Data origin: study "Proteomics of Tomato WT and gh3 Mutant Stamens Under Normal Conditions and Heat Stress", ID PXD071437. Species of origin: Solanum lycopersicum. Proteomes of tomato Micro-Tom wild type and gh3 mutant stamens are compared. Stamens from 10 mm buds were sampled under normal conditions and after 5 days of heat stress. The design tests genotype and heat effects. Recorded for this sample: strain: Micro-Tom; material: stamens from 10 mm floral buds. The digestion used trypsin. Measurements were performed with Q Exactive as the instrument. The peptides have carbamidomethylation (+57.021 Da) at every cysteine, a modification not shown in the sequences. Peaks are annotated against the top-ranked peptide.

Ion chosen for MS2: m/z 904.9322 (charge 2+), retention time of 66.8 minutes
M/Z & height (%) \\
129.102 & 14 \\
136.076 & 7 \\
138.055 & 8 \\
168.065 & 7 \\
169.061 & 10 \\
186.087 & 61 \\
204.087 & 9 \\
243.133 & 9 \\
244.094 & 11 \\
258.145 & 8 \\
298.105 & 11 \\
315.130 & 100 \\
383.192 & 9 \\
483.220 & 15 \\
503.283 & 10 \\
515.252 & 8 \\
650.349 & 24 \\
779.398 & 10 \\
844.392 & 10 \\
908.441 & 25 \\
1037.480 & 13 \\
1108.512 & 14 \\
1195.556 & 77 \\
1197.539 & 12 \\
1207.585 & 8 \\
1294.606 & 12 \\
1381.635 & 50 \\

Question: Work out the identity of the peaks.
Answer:
  129.102 y1-H2O
  169.061 b2-NH3
  186.087 b2
  243.133 internal-EI
  244.094 internal-NE
  258.145 y2-H2O
  298.105 b3-NH3
  315.130 b3
  503.283 y4
  515.252 b5
  650.349 y5
  779.398 y6
  908.441 y7
  1037.480 y8
  1108.512 y9
  1195.556 y10
  1294.606 y11
  1381.635 y12

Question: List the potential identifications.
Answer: {"ANEISVSAEEEFNIEK": 0.99}

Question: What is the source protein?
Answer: Translation initiation factor IF-2, mitochondrial (A0A3Q7HU74), residues 25 to 40; the same sequence is also encoded elsewhere (other genes: 3).